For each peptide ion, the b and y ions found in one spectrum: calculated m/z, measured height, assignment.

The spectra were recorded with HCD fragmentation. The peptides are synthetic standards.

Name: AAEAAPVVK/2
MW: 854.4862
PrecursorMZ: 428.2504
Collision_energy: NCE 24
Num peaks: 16
143.081 77 b2+
147.113 10 y1+
221.655 11 y4++
246.181 11 y2+
257.173 6 y5++
272.124 21 b3+
343.161 7 b4+
345.250 5 y3+
357.213 5 y7++
392.732 11 y8++
414.198 3 b5+
442.302 50 y4+
513.340 33 y5+
584.377 85 y6+
713.419 100 y7+
784.456 9 y8+

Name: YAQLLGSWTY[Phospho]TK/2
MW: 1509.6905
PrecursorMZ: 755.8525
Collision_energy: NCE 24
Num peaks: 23
147.113 2 y1+
235.108 8 b2+
248.160 7 y2+
363.166 38 b3+
476.250 29 b4+
491.190 8 y3+
518.231 2 y8++
589.334 28 b5+
592.238 9 y4+
638.802 22 y10++
646.356 5 b6+
674.321 4 y11++
733.388 3 b7+
778.317 11 y5+
865.349 17 y6+
919.467 1 b8+
922.371 100 y7+
1020.515 2 b9+
1035.455 45 y8+
1148.539 25 y9+
1263.545 1 b10+
1276.597 1 y10+
1347.634 1 y11+

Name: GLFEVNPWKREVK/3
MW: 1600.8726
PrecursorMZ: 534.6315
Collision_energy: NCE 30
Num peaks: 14
147.113 6 y1+
171.113 13 b2+
246.181 5 y2+
318.181 3 b3+
447.224 2 b4+
471.780 2 y7++
528.801 89 y8++
531.325 2 y4+
578.335 48 y9++
642.857 41 y10++
716.391 100 y11++
942.552 1 y7+
1056.595 15 y8+
1155.663 1 y9+

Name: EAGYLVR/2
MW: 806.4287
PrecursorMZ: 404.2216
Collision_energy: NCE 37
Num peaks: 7
175.119 76 y1+
201.087 2 b2+
274.187 51 y2+
387.271 100 y3+
550.335 13 y4+
607.356 53 y5+
678.393 8 y6+

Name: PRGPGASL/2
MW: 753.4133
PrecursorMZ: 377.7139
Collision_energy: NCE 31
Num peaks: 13
132.102 71 y1+
219.134 63 y2+
233.132 7 b5++
254.161 26 b2+
268.651 11 b6++
311.183 7 b3+
312.167 11 b7++
408.235 1 b4+
465.257 50 b5+
501.267 2 y6+
536.294 100 b6+
623.326 36 b7+
657.368 6 y7+

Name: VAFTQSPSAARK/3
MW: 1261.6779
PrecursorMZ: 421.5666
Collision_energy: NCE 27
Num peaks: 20
147.113 3 y1+
171.113 43 b2+
223.148 1 y4++
303.214 2 y2+
315.190 15 y6++
318.181 3 b3+
358.706 10 y7++
374.251 8 y3+
419.229 1 b4+
422.735 19 y8++
445.288 10 y4+
473.259 58 y9++
532.320 15 y5+
546.793 100 y10++
547.287 60 b5+
582.312 66 y11++
629.373 80 y6+
716.405 59 y7+
844.464 23 y8+
945.511 10 y9+

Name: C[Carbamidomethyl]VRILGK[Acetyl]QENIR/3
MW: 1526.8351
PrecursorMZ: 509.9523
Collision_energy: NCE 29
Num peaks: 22
175.119 20 y1+
260.106 6 b2+
265.149 6 b4++
288.203 7 y2+
330.177 3 y5++
402.246 27 y3+
415.230 12 y6++
416.207 11 b3+
435.255 14 b7++
499.284 5 b8++
500.283 3 y8++
529.292 30 b4+
531.289 78 y4+
563.805 1 b9++
634.875 45 y10++
659.347 100 y5+
684.410 9 y11++
699.397 37 b6+
829.453 7 y6+
869.503 35 b7+
886.474 23 y7+
997.561 5 b8+

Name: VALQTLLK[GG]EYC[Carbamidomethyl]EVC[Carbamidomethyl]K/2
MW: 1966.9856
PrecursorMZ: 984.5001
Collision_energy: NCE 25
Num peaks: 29
147.113 11 y1+
171.113 13 b2+
284.197 18 b3+
307.143 59 y2+
406.212 24 y3+
412.255 22 b4+
513.303 24 b5+
535.254 20 y4+
626.387 37 b6+
695.285 40 y5+
739.471 33 b7+
778.876 10 y11++
831.432 4 b13++
842.905 19 y12++
858.348 53 y6+
899.447 47 y13++
934.966 12 y14++
981.609 35 b8+
987.391 95 y7+
1110.652 18 b9+
1229.529 100 y8+
1273.715 8 b10+
1342.613 85 y9+
1433.746 7 b11+
1455.697 38 y10+
1556.745 37 y11+
1562.788 4 b12+
1661.857 12 b13+
1684.803 9 y12+

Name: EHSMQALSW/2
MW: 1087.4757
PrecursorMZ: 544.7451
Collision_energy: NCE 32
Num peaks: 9
205.097 93 y1+
267.109 25 b2+
292.129 100 y2+
342.642 3 b6++
354.141 17 b3+
485.181 9 b4+
613.240 28 b5+
684.277 70 b6+
797.361 26 b7+

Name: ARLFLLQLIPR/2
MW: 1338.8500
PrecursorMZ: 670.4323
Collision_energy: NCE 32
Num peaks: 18
175.119 61 y1+
228.146 39 b2+
272.172 71 y2+
357.737 7 b6++
385.256 11 y3+
421.766 33 b7++
478.308 12 b8++
498.340 19 y4+
626.398 64 y5+
714.466 12 b6+
739.482 61 y6+
842.525 42 b7+
852.567 56 y7+
955.609 63 b8+
999.635 57 y8+
1068.693 77 b9+
1112.719 100 y9+
1165.746 9 b10+

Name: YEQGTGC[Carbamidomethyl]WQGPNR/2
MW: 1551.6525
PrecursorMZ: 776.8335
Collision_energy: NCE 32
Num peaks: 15
175.119 17 y1+
293.113 37 b2+
386.215 20 y3+
421.172 11 b3+
443.236 100 y4+
459.206 4 y7++
571.295 33 y5+
630.781 8 y11++
757.374 32 y6+
917.405 21 y7+
974.426 66 y8+
1075.474 30 y9+
1132.495 86 y10+
1260.554 28 y11+
1389.596 2 y12+

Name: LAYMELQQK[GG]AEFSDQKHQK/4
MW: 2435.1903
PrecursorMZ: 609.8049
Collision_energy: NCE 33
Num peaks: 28
147.113 39 y1+
185.128 87 b2+
275.171 27 y2+
348.192 22 b3+
412.230 69 y3+
435.725 11 y7++
509.259 44 y8++
540.325 20 y4+
573.781 15 y9++
608.275 14 b5+
610.311 100 b9++
668.384 24 y5+
697.009 22 y16+++
721.359 23 b6+
730.368 51 y11++
751.364 15 y17+++
783.411 24 y6+
794.397 35 y12++
849.417 24 b7+
858.427 43 y13++
870.443 55 y7+
914.969 69 y14++
979.490 92 y15++
1017.511 58 y8+
1045.010 42 y16++
1146.554 30 y9+
1217.591 53 y10+
1459.729 15 y11+